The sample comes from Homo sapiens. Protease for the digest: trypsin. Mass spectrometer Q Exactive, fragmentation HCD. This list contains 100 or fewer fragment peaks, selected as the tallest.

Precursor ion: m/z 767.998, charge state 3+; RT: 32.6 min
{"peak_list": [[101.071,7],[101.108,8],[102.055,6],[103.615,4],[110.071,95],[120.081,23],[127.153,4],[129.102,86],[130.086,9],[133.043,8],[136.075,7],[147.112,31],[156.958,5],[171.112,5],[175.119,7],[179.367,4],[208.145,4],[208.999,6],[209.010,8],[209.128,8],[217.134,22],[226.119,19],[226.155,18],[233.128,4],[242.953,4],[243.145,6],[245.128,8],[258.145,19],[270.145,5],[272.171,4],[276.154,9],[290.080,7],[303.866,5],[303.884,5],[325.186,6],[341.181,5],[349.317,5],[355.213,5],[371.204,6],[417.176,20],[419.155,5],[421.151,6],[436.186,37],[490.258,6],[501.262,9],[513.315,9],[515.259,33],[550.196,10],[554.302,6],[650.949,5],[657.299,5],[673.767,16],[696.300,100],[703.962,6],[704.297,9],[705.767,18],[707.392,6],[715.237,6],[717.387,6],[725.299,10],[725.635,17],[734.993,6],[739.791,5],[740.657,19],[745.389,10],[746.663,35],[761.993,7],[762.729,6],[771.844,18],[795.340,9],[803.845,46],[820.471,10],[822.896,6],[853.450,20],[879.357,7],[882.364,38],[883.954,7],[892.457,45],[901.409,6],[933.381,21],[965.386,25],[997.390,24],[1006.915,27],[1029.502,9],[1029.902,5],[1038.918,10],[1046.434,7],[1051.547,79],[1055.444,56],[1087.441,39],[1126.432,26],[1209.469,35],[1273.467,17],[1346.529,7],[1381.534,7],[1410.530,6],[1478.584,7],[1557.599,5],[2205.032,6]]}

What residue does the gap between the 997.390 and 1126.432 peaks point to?
A gap of 129.042 fits glutamate (E), residue mass 129.043.

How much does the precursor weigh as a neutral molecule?
That works out to 2300.972 Da: (m/z − 1.00728) × 3.

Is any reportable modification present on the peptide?
Yes. Present: deamidation on N5, oxidation on M10 and carbamidomethylation on C17.

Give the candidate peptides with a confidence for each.
  KPFGN[+0.9840]SLFHM[+15.9949]EDGEPYC[+57.0215]EK, probability 98%

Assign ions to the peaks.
[(101.108, "a1"), (102.055, "Imm-E"), (110.071, "Imm-H"), (120.081, "Imm-F"), (129.102, "y1-H2O"), (130.086, "y1-NH3"), (133.043, "Imm-C(cam)"), (136.075, "Imm-Y"), (147.112, "y1"), (208.145, "b2-H2O"), (209.128, "b2-NH3"), (217.134, "PF-CO internal"), (226.155, "b2"), (245.128, "PF internal"), (258.145, "y2-H2O"), (276.154, "y2"), (290.080, "C[+57.0215]E internal"), (355.213, "b3-H2O"), (417.176, "PFGN[+0.9840] internal"), (419.155, "y3-NH3"), (421.151, "PYC[+57.0215] internal"), (436.186, "y3"), (515.259, "b9²⁺"), (550.196, "EPYC[+57.0215] internal"), (673.767, "y11-CH4SO²⁺"), (696.300, "y5"), (705.767, "y11²⁺"), (717.387, "a7"), (725.299, "y18³⁺"), (725.635, "y18³⁺+i"), (745.389, "b7"), (746.663, "parent-CH4SO³⁺"), (761.993, "parent-H2O³⁺"), (795.340, "b14-NH3²⁺"), (803.845, "b14²⁺"), (879.357, "y14²⁺"), (882.364, "y7"), (892.457, "b8"), (933.381, "y16-CH4SO²⁺"), (965.386, "y16²⁺"), (997.390, "y8"), (1006.915, "y17-CH4SO²⁺"), (1029.502, "b9"), (1029.902, "y17-H2O²⁺"), (1038.918, "y17²⁺"), (1055.444, "y18-CH4SO²⁺"), (1087.441, "y18²⁺"), (1126.432, "y9"), (1209.469, "y10-CH4SO"), (1273.467, "y10"), (1346.529, "y11-CH4SO"), (1410.530, "y11"), (1557.599, "y12")]